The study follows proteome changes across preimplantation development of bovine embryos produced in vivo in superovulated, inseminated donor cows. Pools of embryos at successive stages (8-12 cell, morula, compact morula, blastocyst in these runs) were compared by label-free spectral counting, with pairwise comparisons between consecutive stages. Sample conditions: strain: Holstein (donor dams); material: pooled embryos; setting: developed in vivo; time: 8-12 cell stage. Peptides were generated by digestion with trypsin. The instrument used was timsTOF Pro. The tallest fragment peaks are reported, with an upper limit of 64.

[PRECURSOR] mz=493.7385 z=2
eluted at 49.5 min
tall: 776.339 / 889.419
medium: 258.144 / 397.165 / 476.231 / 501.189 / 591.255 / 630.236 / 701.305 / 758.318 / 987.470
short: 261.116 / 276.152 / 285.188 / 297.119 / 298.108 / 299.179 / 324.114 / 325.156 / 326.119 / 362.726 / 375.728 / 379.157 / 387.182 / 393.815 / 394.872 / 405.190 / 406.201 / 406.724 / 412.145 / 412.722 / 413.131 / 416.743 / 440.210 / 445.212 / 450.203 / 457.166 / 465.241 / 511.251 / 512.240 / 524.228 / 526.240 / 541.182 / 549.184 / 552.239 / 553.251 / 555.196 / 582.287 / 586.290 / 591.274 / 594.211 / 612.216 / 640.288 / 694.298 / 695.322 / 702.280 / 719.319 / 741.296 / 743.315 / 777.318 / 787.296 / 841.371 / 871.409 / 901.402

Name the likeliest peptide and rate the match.
PLGQDAEEK 0.99

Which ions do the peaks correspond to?
y2-H2O (258.144), y2 (276.152), y3-H2O (387.182), y3 (405.190), y8++ (445.212), y4 (476.231), b5 (511.251), b6 (582.287), y5 (591.255), b7-NH3 (694.298), y6-H2O (701.305), y6-NH3 (702.280), y6 (719.319), y7-H2O (758.318), y7 (776.339), y8-H2O (871.409), y8 (889.419)

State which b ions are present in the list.
b5 and b6.

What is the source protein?
Mitochondrial adenyl nucleotide antiporter SLC25A24 (SLC25A24, A5PJZ1), residues 54 to 62.

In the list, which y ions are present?
y2, y3, y4, y5, y6, y7 and y8.

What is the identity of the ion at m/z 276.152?
The peak at m/z 276.152 is the ion y2, which here means the last 2 residues (EK), charge 1+.